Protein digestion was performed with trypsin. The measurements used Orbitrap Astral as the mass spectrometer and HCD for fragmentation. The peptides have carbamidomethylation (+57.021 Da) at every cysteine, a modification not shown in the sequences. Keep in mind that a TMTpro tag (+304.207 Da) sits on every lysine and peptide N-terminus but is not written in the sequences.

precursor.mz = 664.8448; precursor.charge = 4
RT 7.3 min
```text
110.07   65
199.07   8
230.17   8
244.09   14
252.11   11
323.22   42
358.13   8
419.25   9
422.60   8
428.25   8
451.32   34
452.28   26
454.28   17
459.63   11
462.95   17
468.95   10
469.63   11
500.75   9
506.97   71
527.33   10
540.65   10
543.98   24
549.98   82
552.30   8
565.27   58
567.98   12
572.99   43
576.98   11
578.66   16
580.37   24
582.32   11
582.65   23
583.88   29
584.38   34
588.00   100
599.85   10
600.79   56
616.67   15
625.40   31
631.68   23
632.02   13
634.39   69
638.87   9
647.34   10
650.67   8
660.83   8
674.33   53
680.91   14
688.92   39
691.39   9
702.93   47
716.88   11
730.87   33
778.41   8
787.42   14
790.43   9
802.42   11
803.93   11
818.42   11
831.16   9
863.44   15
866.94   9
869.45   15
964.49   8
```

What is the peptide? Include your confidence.
* VEGTDGHEAFLLTEGSEEK (99%)

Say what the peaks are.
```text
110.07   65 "H immonium"
199.07   8 "?"
230.17   8 "?"
244.09   14 "?"
252.11   11 "?"
323.22   42 "?"
358.13   8 "?"
419.25   9 "?"
422.60   8 "?"
428.25   8 "?"
451.32   34 "y1"
452.28   26 "?"
454.28   17 "?"
459.63   11 "?"
462.95   17 "?"
468.95   10 "?"
469.63   11 "?"
500.75   9 "b7 2+"
506.97   71 "?"
527.33   10 "?"
540.65   10 "?"
543.98   24 "?"
549.98   82 "?"
552.30   8 "?"
565.27   58 "b8 2+"
567.98   12 "?"
572.99   43 "?"
576.98   11 "?"
578.66   16 "?"
580.37   24 "y2"
582.32   11 "?"
582.65   23 "?"
583.88   29 "?"
584.38   34 "?"
588.00   100 "?"
599.85   10 "?"
600.79   56 "b9 2+"
616.67   15 "?"
625.40   31 "?"
631.68   23 "?"
632.02   13 "?"
634.39   69 "?"
638.87   9 "?"
647.34   10 "?"
650.67   8 "?"
660.83   8 "?"
674.33   53 "b10 2+"
680.91   14 "?"
688.92   39 "?"
691.39   9 "b4"
702.93   47 "?"
716.88   11 "?"
730.87   33 "b11 2+"
778.41   8 "?"
787.42   14 "b12 2+"
790.43   9 "?"
802.42   11 "?"
803.93   11 "?"
818.42   11 "?"
831.16   9 "?"
863.44   15 "b6"
866.94   9 "?"
869.45   15 "?"
964.49   8 "y6-H2O"
```

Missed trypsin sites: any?
There are none.